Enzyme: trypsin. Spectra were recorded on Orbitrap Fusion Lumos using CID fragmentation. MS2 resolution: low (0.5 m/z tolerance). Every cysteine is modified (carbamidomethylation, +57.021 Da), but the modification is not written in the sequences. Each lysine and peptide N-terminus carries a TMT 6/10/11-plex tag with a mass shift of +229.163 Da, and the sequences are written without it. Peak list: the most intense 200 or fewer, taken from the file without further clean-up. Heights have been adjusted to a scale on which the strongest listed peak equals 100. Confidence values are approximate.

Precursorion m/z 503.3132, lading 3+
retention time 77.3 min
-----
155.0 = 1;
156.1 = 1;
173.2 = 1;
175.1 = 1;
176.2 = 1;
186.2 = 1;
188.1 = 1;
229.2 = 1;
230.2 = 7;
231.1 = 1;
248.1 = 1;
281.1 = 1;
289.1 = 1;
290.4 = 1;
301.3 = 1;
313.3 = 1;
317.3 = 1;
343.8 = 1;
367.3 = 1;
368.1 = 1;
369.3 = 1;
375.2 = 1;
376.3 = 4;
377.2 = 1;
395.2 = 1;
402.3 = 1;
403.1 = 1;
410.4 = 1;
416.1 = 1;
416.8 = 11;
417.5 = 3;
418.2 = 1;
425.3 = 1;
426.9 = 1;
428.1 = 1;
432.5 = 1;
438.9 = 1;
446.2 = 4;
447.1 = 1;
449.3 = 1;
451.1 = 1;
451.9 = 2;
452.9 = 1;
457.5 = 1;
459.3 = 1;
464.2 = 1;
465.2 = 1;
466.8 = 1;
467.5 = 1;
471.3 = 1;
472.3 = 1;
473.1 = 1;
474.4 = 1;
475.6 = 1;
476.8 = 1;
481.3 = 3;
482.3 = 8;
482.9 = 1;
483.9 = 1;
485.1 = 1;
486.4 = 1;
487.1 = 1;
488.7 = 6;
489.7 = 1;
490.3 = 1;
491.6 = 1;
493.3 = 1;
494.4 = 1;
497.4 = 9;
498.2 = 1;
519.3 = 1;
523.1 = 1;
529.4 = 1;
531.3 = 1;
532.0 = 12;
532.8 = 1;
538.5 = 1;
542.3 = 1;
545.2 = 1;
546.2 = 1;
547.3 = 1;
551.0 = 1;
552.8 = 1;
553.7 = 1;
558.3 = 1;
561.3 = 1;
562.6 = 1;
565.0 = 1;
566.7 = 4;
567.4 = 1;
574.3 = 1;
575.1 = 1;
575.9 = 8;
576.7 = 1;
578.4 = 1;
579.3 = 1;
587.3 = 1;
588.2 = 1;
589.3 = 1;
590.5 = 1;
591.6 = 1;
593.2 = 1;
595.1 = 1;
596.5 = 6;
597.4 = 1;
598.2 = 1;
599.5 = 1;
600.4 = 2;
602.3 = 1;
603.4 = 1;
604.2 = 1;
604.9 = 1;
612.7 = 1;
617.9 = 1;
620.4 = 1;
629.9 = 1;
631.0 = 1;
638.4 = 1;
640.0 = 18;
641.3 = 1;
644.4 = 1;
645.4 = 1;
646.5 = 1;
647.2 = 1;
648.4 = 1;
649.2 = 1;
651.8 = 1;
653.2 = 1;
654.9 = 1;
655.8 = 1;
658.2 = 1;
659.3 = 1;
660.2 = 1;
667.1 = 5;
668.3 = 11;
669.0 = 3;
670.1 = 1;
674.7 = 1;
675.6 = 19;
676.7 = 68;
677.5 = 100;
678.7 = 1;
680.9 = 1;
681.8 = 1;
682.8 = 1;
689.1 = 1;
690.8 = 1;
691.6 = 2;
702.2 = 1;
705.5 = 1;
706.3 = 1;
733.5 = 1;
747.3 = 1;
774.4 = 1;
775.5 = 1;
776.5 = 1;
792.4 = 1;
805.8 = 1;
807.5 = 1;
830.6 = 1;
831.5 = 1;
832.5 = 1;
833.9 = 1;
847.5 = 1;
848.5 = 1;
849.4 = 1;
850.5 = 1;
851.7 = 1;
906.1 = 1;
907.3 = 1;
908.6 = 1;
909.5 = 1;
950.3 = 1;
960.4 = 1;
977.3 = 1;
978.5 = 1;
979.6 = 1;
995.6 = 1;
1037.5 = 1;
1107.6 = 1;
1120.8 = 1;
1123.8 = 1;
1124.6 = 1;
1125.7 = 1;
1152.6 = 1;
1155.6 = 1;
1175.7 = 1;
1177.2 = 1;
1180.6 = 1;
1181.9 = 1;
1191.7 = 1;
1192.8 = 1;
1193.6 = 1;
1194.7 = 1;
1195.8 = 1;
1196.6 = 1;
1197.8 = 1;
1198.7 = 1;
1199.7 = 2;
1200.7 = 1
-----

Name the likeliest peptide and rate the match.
{"SETEVKK": "confident, 99%"}

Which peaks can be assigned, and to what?
y1 = 376.3; y1 iso1 = 377.2; y3++ = 416.8; b2 = 446.2; b2 iso1 = 447.1; y4++ = 481.3; parent-H2O+++ = 497.4; y5++ = 532.0; b6++ = 566.7; y6++ = 596.5; b4 = 676.7

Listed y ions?
y1, y3, y4, y5 and y6.

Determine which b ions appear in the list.
b2, b4 and b6.

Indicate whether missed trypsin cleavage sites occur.
Missed sites: 1, after K6.

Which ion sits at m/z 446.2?
At m/z 446.2 the ion is b2, which denotes the first 2 residues (SE), charge 1+.